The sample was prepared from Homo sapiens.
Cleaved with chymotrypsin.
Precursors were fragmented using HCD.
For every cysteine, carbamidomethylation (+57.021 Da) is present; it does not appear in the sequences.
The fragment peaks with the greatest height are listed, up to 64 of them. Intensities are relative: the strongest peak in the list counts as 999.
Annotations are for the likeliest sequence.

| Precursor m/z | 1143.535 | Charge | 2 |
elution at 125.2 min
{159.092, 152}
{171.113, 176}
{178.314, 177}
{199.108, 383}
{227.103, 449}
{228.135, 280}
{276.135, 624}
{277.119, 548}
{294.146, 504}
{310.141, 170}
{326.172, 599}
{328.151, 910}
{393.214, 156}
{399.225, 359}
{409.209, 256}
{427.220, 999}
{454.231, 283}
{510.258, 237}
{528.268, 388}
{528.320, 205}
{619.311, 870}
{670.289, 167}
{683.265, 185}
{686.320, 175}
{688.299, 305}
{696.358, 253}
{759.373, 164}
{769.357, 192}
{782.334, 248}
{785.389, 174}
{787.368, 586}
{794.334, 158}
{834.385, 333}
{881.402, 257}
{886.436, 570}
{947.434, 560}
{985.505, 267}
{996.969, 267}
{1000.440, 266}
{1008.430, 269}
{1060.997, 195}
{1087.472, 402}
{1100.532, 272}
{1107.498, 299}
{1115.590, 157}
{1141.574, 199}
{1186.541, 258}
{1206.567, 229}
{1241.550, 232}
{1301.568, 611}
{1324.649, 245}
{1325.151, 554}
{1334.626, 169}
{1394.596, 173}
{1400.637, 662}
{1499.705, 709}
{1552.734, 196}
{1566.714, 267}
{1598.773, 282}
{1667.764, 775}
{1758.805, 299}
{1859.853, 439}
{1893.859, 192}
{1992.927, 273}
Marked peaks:
- 171.113: a2+
- 199.108: b2+
- 227.103: internal PE
- 228.135: internal VQ
- 276.135: y2-H2O+
- 277.119: y2-NH3+
- 294.146: y2+
- 310.141: b3-H2O+
- 326.172: internal PEV
- 328.151: b3+
- 393.214: y3+
- 399.225: a4+
- 409.209: b4-H2O+
- 427.220: b4+
- 454.231: internal PEVQ
- 510.258: b5-H2O+
- 528.268: b5+
- 619.311: y5+
- 670.289: b6-H2O+
- 686.320: internal PEVTCV
- 688.299: b6+
- 759.373: a7+
- 769.357: b7-H2O+
- 787.368: b7+
- 834.385: b15++
- 886.436: b8+
- 947.434: b17++
- 985.505: b9+
- 996.969: b18++
- 1000.440: y8+
- 1060.997: b19++
- 1087.472: y9+
- 1100.532: b10+
- 1186.541: y10+
- 1301.568: y11+
- 1400.637: y12+
- 1499.705: y13+
- 1552.734: b14+
- 1598.773: y14+
- 1667.764: b15+
- 1758.805: y15+
- 1859.853: y16+
- 1893.859: b17+
- 1992.927: b18+
Top hit: TPEVTCVVVDVSHEDPEVQF
Match confidence: near certain
Modifications: only the fixed ones; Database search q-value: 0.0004; Termini: one end was not made by the enzyme